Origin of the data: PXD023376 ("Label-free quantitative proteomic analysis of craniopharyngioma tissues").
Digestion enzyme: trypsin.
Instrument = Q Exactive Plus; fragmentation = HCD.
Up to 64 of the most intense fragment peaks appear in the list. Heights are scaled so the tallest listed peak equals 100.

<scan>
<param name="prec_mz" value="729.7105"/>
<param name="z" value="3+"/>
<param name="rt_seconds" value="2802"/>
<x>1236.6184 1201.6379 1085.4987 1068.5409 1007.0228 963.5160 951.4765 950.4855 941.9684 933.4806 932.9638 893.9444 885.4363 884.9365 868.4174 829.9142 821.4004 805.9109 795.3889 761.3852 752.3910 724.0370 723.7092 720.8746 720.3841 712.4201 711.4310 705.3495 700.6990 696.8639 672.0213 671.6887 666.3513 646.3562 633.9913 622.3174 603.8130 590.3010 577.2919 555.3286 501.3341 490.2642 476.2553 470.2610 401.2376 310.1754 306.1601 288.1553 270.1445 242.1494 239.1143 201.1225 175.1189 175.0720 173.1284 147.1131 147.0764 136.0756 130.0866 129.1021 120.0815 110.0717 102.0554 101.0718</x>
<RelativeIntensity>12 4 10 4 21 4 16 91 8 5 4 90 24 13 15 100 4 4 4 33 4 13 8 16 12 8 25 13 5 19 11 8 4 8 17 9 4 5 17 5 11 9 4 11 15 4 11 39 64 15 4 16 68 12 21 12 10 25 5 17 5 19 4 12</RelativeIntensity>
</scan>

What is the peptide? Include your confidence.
{"SSILQHERPASLYQSSIDR": "99%"}

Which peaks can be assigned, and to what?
[(175.12, "y1"), (490.26, "y4"), (577.29, "y5"), (705.35, "y6"), (868.42, "y7"), (1068.54, "y9"), (1236.62, "y11"), (696.86, "y12(2+)"), (761.39, "y13(2+)"), (829.91, "y14(2+)"), (893.94, "y15(2+)"), (950.49, "y16(2+)"), (633.99, "y16(3+)"), (671.69, "y17(3+)"), (700.70, "y18(3+)"), (175.07, "b2"), (288.16, "b3"), (401.24, "b4"), (666.35, "b6"), (795.39, "b7"), (476.26, "b8(2+)"), (603.81, "b11(2+)"), (805.91, "b14(2+)"), (752.39, "y13-18(2+)"), (821.40, "y14-17(2+)"), (884.94, "y15-18(2+)"), (885.44, "y15-17(2+)"), (941.97, "y16-17(2+)"), (270.14, "b3-18"), (933.48, "b8-18"), (147.08, "a2"), (723.71, "p-18(3+)"), (724.04, "p-17(3+)"), (173.13, "int. SI-28"), (201.12, "int. SI"), (242.15, "int. LQ"), (101.07, "immonium Q"), (102.06, "immonium E"), (110.07, "immonium H"), (136.08, "immonium Y"), (672.02, "y17(3+) isotope")]